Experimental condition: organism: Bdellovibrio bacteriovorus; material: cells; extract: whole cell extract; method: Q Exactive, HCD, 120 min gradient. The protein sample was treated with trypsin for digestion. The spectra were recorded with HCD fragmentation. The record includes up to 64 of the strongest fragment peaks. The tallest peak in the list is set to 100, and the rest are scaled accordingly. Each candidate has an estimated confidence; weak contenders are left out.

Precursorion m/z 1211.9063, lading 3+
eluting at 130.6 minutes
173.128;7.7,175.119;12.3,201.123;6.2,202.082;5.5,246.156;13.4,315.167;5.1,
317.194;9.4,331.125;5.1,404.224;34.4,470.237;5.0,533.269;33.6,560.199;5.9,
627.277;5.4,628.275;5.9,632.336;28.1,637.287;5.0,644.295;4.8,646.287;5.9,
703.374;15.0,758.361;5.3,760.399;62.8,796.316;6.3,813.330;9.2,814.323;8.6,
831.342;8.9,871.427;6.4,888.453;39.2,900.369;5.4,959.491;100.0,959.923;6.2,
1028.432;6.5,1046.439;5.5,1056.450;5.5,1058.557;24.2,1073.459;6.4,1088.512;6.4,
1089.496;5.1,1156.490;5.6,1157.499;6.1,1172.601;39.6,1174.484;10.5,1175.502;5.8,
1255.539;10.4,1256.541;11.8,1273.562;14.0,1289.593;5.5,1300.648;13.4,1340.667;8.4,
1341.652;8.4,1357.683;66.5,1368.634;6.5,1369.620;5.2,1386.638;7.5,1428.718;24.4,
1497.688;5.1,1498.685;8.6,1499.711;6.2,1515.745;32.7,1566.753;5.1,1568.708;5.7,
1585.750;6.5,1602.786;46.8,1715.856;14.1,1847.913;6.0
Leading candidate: TVNDTNDASQQVLEASNMLSSAGQNVAQGAVESAAR
Certainty: near certain, 99%
PTMs: none | Calculated monoisotopic mass: 3632.6973 Da | Cleavages seen: 25 of 35 | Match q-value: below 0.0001 | Source protein: Chemotaxis protein (B9G79_03905, A0A1Z3N5K8) | Residues: 226-261 | Species: Bdellovibrio bacteriovorus | Observed mass: 3632.697 Da
Peak assignments: a2 173.128, y1 175.119, b2 201.123, SN internal 202.082, y2 246.156, b3 315.167, y3 317.194, NDT internal 331.125, y4 404.224, y5 533.269, b6-H2O 627.277, y6 632.336, y7 703.374, y8 760.399, b8-H2O 813.330, b8-NH3 814.323, b8 831.342, y9-NH3 871.427, y9 888.453, b9-H2O 900.369, y10 959.491, b10-H2O 1028.432, b10 1046.439, y11 1058.557, b11-H2O 1156.490, b11-H2O 13C 1157.499, y12 1172.601, b11 1174.484, b12-H2O 1255.539, b12-NH3 1256.541, b12 1273.562, y13 1300.648, y14-NH3 1340.667, y14 1357.683, b13-H2O 1368.634, b13-NH3 1369.620, b13 1386.638, y15 1428.718, b14-H2O 1497.688, b14-NH3 1498.685, y16 1515.745, b15-H2O 1568.708, y17-NH3 1585.750, y17 1602.786, y18 1715.856